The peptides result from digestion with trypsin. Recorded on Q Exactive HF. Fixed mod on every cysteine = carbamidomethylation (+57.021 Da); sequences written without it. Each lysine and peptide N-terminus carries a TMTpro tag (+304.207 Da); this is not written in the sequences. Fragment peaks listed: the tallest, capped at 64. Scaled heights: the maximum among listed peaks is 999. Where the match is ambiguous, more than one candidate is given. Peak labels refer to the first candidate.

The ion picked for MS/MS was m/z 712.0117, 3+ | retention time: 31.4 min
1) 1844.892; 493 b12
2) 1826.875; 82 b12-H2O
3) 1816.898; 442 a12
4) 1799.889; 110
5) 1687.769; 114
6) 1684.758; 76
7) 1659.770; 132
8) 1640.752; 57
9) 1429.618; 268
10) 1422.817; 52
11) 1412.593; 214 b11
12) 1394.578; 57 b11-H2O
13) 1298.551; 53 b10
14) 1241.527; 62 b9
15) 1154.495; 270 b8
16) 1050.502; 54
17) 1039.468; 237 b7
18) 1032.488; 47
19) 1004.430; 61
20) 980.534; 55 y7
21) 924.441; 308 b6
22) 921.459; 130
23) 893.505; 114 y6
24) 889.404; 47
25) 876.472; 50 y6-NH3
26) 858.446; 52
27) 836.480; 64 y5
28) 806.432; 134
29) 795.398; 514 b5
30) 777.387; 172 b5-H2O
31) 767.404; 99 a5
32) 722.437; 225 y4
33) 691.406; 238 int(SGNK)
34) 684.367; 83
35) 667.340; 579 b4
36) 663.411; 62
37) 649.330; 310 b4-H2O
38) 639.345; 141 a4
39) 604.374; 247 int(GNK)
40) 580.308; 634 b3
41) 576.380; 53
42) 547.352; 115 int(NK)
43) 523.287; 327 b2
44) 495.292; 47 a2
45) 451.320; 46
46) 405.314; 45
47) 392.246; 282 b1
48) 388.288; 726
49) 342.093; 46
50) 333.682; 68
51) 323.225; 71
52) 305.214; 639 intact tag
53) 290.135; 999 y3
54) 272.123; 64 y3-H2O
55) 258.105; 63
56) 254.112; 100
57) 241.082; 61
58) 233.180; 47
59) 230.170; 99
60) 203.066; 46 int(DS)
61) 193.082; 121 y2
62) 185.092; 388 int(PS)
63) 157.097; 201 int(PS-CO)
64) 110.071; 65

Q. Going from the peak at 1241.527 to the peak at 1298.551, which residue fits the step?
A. Here the gap is 57.024, a match for glycine (G) with its residue mass of 57.021.

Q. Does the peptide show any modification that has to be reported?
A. Nope.

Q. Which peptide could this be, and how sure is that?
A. SMGSQEDDSGNKPSS
Confidence in the match: 0.99
Not ruled out: nothing close

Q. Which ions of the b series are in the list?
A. b1, b2, b3, b4, b5, b6, b7, b8, b9, b10, b11 and b12.

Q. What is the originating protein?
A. COP9 signalosome complex subunit 3 (Cops3, Q68FW9), residues 407 to 421.

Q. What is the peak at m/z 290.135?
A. m/z 290.135 corresponds to y3, i.e. the last 3 residues (PSS), charge 1+.